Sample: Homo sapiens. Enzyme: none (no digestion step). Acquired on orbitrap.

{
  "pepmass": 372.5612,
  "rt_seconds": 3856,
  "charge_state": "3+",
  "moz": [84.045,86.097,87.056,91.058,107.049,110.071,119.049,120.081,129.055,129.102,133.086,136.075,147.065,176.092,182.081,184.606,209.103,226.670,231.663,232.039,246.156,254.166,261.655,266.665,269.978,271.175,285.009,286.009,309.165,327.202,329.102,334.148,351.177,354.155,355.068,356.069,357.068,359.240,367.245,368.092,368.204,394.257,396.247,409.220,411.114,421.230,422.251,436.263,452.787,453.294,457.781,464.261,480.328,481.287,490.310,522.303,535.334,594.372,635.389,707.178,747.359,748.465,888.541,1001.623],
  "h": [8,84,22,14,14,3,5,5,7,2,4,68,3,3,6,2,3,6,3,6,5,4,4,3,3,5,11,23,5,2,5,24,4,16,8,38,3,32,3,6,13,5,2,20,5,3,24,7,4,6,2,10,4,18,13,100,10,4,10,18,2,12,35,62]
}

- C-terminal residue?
  It is leucine or isoleucine (L/I).

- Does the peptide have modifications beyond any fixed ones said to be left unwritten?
  No, nothing to report.

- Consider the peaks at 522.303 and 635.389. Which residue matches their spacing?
  The spacing of 113.086 matches leucine or isoleucine (L/I), whose residue mass is 113.084.

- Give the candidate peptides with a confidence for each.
  NPRLIYARL
Match probability: 99%
Also possible: n/a

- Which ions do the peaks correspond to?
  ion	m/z
y4	522.303
L/I immonium	86.097
Y immonium	136.075
y8	1001.623
y3	359.240
a1	87.056
b4	481.287
b3	368.204
y6	748.465
b4-NH3	464.261
y5	635.389
a4	453.294
y2-NH3	271.175
b5	594.372
b3-NH3	351.177
y4 2+	261.655
y7 2+	452.787
internal-PRLI	480.328
b3-NH3 2+	176.092
internal-PRL	367.245
b3 2+	184.606

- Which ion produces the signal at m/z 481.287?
  The signal at m/z 481.287 is annotated b4: the first 4 residues (NPRL), charge 1+.

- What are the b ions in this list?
  b3, b4 and b5.

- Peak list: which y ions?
  y3, y4, y5, y6, y7 and y8.

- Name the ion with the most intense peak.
  The signal at m/z 522.303 is annotated y4: the last 4 residues (YARL), charge 1+.